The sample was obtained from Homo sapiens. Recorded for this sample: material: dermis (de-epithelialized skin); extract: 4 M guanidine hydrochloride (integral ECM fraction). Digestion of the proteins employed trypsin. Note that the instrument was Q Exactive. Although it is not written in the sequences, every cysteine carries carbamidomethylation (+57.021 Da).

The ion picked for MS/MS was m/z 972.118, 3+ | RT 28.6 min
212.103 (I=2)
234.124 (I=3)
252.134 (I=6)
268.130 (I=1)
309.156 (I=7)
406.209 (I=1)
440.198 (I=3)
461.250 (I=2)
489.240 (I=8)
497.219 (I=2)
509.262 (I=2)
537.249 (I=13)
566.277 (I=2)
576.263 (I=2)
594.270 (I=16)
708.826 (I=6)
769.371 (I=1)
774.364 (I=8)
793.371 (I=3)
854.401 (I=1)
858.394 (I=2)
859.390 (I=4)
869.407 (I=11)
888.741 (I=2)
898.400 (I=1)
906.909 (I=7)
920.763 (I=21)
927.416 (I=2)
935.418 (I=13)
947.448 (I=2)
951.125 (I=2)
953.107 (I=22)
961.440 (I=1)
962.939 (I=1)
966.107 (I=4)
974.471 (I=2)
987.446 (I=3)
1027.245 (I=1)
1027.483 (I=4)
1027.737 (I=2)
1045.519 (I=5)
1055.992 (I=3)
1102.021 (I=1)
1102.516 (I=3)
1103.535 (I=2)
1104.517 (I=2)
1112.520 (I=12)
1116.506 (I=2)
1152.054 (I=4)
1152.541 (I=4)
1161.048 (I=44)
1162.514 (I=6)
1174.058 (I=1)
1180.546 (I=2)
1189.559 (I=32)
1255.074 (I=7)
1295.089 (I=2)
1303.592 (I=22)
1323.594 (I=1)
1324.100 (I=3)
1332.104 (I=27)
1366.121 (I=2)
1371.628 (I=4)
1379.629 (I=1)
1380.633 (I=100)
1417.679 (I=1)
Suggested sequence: GPPGPMGPP[Oxidation]GLAGPP[Oxidation]GESGREGAP[Oxidation]GAEGSP[Oxidation]GR
P(correct): 70%
Precursor neutral mass: 2913.332 Da
Fragment annotation:
234.124: b3-18
252.134: b3
268.130: GPP[Oxidation] internal
309.156: b4
406.209: b5
440.198: PGPMG internal
489.240: y5
537.249: b6
566.277: a7
576.263: b7-18
594.270: b7
708.826: y15(2+)
858.394: y18(2+)
859.390: y9
898.400: y19-17(2+)
906.909: y19(2+)
920.763: y30(3+)
935.418: y20(2+)
953.107: y31(3+)
966.107: p-18(3+)
974.471: b11
987.446: y11
1027.483: y22(2+)
1045.519: b12
1055.992: y23(2+)
1104.517: b25-18(2+)
1112.520: y24(2+)
1116.506: y12
1152.541: y25-17(2+)
1161.048: y25(2+)
1180.546: y26-18(2+)
1189.559: y26(2+)
1255.074: y27(2+)
1295.089: y28-17(2+)
1303.592: y28(2+)
1323.594: y29-17(2+)
1324.100: y29-17(2+) 13C
1332.104: y29(2+)
1371.628: y30-18(2+)
1380.633: y30(2+)